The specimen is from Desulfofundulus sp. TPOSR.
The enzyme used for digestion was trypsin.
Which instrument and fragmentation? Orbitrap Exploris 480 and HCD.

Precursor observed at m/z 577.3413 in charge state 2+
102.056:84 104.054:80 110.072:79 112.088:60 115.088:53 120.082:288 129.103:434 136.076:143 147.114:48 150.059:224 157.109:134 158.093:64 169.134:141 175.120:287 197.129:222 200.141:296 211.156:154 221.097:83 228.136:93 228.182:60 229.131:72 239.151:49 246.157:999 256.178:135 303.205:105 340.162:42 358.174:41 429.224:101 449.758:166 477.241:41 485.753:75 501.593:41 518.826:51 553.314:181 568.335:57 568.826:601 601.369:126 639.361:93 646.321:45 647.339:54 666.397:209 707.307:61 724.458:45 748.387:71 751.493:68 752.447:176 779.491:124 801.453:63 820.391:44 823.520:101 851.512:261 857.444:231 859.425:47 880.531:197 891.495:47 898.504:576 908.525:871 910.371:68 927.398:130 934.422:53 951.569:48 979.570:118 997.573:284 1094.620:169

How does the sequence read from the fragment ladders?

The precursor has m/z 577.3413 and charge 2+, which gives a neutral mass of 1152.668 Da.

With water plus a proton (19.018) as the starting point, the y ladder from the C-terminus reads:
y1 175.120: +156.102 = R
y2 246.157: +71.037 = A
y ion 601.369: +355.212 = a stretch that the mass alone does not identify
y ion 801.453: +200.084 = a mass that would fit A + E
y ion 898.504: +97.051 = P
y ion 997.573: +99.069 = V
What is left from the last y ion to MH+: 156.10 = R

b series, read from the N-terminus, beginning at a proton (1.007):
b2 256.178: +255.171 = a mass that would fit R + V
b ion 553.314: +297.136 = a stretch that the mass alone does not identify
b ion 666.397: +113.083 = L/I
b ion 908.525: +242.128 = a mass that would fit E + L/I, or K + N
b ion 979.570: +71.045 = A
What is left from the last b ion to MH+ less water: 156.09 = R

Reading, N- to C-terminus: RVP[200.084 Da]L[242.128 Da]AR (unresolved stretches are given as masses). Each L may be isoleucine.

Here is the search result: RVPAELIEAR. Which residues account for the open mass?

200.084 = AE (calculated 200.080)
242.128 = IE (calculated 242.127)
The peptide's calculated mass is 1152.662 Da.

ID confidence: 99%
Interpreted peaks: 246.16 (y2) | 908.53 (b8) | 568.83 (precursor-NH3 2+) | 898.50 (y8) | 175.12 (y1) | 997.57 (y9) | 197.13 (VP internal) | 666.40 (b6) | 880.53 (a8) | 553.31 (b5) | 449.76 (y8 2+) | 169.13 (VP-CO internal) | 256.18 (b2) | 157.11 (y1-H2O) | 601.37 (y5) | 979.57 (b9) | 102.06 (E immonium) | 229.13 (y2-NH3) | 158.09 (y1-NH3) | 801.45 (y7) | 228.18 (a2) | 112.09 (R-NH3 immonium) | 568.34 (precursor-H2O 2+) | 239.15 (b2-NH3) | 951.57 (a9) | 891.50 (b8-NH3) | 358.17 (y3-NH3)